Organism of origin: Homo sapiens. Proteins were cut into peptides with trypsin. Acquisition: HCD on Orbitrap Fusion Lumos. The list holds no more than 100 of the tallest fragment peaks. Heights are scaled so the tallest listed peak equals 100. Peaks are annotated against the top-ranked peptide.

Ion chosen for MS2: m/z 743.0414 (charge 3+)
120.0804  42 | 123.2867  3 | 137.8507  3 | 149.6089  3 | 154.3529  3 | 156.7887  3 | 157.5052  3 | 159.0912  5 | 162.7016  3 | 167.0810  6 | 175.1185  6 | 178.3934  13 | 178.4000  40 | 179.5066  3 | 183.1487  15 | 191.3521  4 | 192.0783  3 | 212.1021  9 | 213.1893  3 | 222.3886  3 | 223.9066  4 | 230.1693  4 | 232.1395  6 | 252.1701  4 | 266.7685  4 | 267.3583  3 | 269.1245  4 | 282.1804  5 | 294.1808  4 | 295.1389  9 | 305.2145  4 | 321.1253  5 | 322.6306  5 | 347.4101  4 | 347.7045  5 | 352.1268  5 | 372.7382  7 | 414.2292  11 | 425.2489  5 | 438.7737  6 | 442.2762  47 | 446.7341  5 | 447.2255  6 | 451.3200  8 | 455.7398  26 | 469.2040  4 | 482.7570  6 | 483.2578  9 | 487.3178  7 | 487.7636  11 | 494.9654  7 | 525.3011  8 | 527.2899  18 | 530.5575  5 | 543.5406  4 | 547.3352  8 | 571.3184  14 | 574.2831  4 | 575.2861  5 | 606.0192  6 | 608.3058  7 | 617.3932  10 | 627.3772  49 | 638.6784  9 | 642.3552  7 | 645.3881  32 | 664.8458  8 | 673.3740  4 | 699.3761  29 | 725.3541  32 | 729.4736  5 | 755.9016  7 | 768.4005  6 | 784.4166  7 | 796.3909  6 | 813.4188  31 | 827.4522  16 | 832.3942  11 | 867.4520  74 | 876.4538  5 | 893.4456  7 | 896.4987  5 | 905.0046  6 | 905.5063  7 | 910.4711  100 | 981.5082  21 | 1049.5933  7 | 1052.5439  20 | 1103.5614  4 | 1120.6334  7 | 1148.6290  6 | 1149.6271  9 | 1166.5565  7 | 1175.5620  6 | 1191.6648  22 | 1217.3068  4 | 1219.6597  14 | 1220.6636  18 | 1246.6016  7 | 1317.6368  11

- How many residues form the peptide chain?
  Number of residues: 20.

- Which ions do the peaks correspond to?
  120.0804: F immonium
175.1185: y1
212.1021: internal PN
232.1395: y2
269.1245: internal PNG
282.1804: internal PLA
321.1253: b2
425.2489: y4-NH3
442.2762: y4
446.7341: y9-H2O^2+
447.2255: y9-NH3^2+
455.7398: y9^2+
469.2040: internal PNGAE
482.7570: b8-H3PO4^2+
571.3184: y5
574.2831: b4
642.3552: y6
699.3761: y7
784.4166: b6
796.3909: y8-NH3
813.4188: y8
867.4520: b7-H3PO4
893.4456: y9-NH3
905.0046: y18-H3PO4^2+
905.5063: y18-H3PO4^2+ 13C
910.4711: y9
981.5082: y10
1052.5439: y11
1148.6290: b10-H3PO4
1175.5620: b9
1219.6597: b11-H3PO4
1220.6636: b11-H3PO4 13C
1246.6016: b10
1317.6368: b11

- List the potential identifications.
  {"[Acetyl]-MFPRPLT[Phospho]PLAAPNGAEPLGR": "99%"}

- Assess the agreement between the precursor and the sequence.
  The error is +0.1 ppm, given a calculated m/z of 743.0413.

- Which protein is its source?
  Carbohydrate sulfotransferase 14 (CHST14, Q8NCH0), residues 1 to 20.